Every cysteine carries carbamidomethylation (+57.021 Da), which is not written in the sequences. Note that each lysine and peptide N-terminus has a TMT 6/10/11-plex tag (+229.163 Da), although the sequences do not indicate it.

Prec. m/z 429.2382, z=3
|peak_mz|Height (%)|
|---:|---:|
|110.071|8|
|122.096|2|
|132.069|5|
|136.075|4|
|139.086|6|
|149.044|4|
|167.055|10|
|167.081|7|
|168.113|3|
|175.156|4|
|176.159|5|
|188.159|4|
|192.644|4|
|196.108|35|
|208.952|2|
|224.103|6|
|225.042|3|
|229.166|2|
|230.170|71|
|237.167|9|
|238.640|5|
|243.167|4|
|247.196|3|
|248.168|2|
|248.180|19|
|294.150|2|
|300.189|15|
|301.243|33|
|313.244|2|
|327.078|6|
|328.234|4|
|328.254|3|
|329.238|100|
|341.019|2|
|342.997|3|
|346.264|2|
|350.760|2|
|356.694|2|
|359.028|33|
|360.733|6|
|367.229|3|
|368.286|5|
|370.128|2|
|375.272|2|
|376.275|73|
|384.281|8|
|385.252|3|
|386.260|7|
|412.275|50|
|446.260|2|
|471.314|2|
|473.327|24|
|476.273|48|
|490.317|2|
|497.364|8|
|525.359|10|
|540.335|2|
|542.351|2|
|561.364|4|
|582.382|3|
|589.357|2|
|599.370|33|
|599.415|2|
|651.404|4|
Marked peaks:
376.275	y1
473.327	y2
237.167	y2²⁺
329.238	b1
476.273	b2
589.357	b3
542.351	y3-H3PO4
599.370	y4-H3PO4
300.189	y4-H3PO4²⁺
412.275	b2-CH4SO
525.359	b3-CH4SO
582.382	b4-CH4SO
301.243	a1
561.364	a3
230.170	tag ion
Rank 1: VM[Oxidation]IGS[Phospho]PK
Reliability: secure
Other candidates: nothing close
Modified residues: oxidation on M2 and phosphorylation on S5
Molecular formula: C48[13C]8H99N10[15N]2O17PS
Calculated monoisotopic mass: 1284.6919 Da
Cleavages seen: 5 of 6
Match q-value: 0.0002
Organism: Homo sapiens
Measured neutral mass: 1284.693 Da
Order not shown by the fragments: G4-S5

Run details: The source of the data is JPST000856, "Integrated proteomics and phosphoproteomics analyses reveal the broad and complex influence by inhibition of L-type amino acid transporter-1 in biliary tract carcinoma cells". Source organism: Homo sapiens. Sample conditions: strain: KKU-213; material: biliary tract cancer cells; extract: IMAC phosphopeptide enrichment. Protease used: trypsin. Acquisition instrument: Q Exactive.